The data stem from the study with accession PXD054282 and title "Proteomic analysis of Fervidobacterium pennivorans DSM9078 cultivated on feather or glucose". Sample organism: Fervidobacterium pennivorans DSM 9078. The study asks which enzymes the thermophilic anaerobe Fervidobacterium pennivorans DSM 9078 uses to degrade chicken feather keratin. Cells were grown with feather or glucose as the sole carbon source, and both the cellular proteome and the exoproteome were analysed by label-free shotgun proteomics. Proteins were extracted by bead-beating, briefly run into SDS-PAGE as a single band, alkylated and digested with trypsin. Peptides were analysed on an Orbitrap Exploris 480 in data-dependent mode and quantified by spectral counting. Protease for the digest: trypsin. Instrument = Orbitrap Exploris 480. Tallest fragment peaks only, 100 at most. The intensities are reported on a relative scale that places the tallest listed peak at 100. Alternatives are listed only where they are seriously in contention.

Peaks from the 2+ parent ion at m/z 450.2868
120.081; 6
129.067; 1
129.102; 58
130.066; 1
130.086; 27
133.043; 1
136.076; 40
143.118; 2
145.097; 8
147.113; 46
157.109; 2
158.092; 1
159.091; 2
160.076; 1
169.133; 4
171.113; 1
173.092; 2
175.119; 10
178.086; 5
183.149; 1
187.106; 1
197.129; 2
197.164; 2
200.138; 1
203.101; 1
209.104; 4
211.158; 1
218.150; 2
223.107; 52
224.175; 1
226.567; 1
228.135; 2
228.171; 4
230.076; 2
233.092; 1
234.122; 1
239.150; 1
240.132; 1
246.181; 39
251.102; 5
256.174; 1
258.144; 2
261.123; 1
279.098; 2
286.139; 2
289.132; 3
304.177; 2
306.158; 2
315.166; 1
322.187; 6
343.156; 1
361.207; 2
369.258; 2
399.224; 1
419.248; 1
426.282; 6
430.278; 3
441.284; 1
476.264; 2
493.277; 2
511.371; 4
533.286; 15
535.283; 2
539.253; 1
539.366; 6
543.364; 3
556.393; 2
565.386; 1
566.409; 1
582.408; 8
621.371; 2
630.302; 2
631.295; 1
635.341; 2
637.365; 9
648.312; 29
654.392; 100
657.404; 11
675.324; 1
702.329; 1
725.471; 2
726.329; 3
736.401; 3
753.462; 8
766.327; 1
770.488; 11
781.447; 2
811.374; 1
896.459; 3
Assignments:
- y1 +K, 147.113
- y2 +V, 246.181
- y3 +D, 361.207
- b2 +RV, 256.174
- b3 +L, 369.258
- b4 +G, 426.282
- b5 +I, 539.366
- b6 +D, 654.392
- b7 +V, 753.462
- y1-H2O, 129.102
- y1-NH3, 130.086
- y2-H2O, 228.171
- b2-NH3, 239.150
- b6-NH3, 637.365
- a5, 511.371
- a7, 725.471
- p-H2O 2+, 441.284
- internal-GID, 286.139
- internal-LGID, 399.224
Proposed sequence: RVLGIDVK
Match confidence: confident
PTMs: none; Calculated monoisotopic mass: 898.5600 Da; Explained intensity: 51%; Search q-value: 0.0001; Measured neutral mass: 898.559 Da; Residues whose order the peaks leave open: R1-V2
Likely co-fragmented peptide: KLNLALAR [z=2] - y1 175.119, y4 430.278, y5 543.364, y6 657.404, y7 770.488